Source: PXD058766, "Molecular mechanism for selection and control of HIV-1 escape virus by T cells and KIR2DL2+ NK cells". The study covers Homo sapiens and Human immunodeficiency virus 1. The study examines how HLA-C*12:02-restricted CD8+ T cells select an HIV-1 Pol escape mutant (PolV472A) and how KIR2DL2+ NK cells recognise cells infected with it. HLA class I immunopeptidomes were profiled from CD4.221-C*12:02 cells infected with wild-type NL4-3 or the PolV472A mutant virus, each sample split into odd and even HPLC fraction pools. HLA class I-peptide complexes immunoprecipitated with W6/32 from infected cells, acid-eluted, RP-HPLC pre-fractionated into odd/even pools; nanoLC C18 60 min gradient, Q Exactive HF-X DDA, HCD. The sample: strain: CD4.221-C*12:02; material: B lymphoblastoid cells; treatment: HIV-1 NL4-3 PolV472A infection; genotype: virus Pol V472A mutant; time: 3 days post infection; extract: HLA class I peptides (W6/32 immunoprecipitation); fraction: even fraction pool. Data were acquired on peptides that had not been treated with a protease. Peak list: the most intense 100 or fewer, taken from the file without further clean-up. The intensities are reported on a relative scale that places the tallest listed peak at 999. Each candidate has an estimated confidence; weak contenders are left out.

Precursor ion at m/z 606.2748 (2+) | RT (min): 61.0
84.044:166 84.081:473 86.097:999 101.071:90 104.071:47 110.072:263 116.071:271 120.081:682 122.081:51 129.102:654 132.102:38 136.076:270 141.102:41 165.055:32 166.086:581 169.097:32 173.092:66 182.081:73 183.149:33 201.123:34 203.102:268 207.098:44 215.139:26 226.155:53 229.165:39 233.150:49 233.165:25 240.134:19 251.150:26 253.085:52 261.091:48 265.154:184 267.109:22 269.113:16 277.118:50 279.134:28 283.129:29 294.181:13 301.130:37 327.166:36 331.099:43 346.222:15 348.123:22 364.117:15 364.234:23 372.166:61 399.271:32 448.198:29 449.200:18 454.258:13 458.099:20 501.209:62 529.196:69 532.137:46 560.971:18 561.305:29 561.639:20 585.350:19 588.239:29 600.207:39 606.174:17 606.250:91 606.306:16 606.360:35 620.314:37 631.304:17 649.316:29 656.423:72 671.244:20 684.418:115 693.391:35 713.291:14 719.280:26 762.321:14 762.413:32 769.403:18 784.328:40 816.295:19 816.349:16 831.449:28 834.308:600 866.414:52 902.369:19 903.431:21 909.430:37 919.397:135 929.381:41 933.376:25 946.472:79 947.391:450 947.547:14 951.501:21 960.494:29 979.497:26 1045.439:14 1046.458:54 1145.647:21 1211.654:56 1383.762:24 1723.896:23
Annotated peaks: 166.09 y1, 265.15 y2, 372.17 b3, 501.21 b4, 588.24 b5, 719.28 b6, 834.31 b7, 947.39 b8, 1046.46 b9, 816.30 b7-H2O, 929.38 b8-H2O, 919.40 a8, 267.11 int HE, 348.12 int ESM, 84.04 imm E-H2O, 86.10 imm L/I, 110.07 imm H, 120.08 imm F, 136.08 imm Y
Proposed sequence: YAHESMDIVF
Match probability: 0.99
Mods: none
Formula: C55H78N12O17S
Monoisotopic mass: 1210.5329 Da
Error: +1.8 ppm
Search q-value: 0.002
Taxon: Homo sapiens
Measured neutral mass: 1210.535 Da
Stretches of unproven order: Y1-H3